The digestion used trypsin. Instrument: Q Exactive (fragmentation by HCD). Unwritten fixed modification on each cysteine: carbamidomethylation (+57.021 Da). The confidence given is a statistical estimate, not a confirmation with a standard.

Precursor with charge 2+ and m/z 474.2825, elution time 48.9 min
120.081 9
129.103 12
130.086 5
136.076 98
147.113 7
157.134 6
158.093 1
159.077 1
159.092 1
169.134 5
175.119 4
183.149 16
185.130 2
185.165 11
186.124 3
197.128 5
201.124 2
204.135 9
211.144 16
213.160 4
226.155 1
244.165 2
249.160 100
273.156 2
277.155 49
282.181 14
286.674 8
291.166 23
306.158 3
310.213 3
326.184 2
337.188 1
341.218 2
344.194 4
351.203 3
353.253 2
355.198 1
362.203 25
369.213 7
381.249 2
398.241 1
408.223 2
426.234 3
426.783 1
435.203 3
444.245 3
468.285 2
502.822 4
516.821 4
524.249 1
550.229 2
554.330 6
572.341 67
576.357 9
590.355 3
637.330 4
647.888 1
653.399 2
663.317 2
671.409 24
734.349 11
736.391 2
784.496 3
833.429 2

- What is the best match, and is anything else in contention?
  YLVPLASGK
Reliability: high

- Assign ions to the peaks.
  129.103 y1-H2O, 130.086 y1-NH3, 136.076 Y immonium, 147.113 y1, 157.134 internal LA-CO, 159.077 internal AS, 169.134 internal VP-CO, 183.149 internal PL-CO, 185.130 internal LA, 185.165 internal LV-CO, 186.124 y2-H2O, 197.128 internal VP, 204.135 y2, 211.144 internal PL, 213.160 internal LV, 249.160 a2, 273.156 y3-H2O, 277.155 b2, 282.181 internal PLA, 286.674 y6 2+, 291.166 y3, 310.213 internal LVP, 344.194 y4-H2O, 362.203 y4, 369.213 internal PLAS, 381.249 internal VPLA, 426.234 internal PLASG, 554.330 y6-H2O, 572.341 y6, 653.399 y7-H2O, 671.409 y7, 784.496 y8